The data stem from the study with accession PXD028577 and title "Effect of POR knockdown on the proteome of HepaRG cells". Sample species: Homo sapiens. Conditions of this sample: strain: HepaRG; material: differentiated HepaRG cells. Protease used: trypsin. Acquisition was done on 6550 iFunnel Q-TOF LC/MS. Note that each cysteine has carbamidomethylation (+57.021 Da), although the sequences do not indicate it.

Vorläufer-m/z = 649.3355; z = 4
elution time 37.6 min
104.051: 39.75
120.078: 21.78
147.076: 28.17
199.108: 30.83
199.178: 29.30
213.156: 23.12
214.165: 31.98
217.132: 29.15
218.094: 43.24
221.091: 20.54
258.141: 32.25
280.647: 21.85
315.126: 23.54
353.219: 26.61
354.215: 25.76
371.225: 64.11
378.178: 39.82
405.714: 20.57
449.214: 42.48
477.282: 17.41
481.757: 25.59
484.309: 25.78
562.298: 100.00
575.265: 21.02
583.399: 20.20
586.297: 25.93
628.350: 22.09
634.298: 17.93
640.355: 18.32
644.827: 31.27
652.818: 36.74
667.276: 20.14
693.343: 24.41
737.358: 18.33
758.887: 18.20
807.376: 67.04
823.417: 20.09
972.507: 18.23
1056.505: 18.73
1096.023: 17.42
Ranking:
1. SAVLISSKPGCFIAGADINMLAACK [fairly high]
Calculated mass: 2593.3066 Da
Mass error: +2.4 ppm
Share of listed intensity explained: 49%
Neutral mass: 2593.313 Da
Residues the ladder does not order: S1-V3, S6-I18, A23-K25
Ions assigned: y3 at 378.178, y4 at 449.214, y5 at 562.298, y6 at 693.343, y7 at 807.376, b3 at 258.141, b4 at 371.225, b5 at 484.309, b4-H2O at 353.219, b7-H2O at 640.355, precursor-H2O++++ at 644.827, VL internal at 213.156, AGAD internal at 315.126, M immonium at 104.051, F immonium at 120.078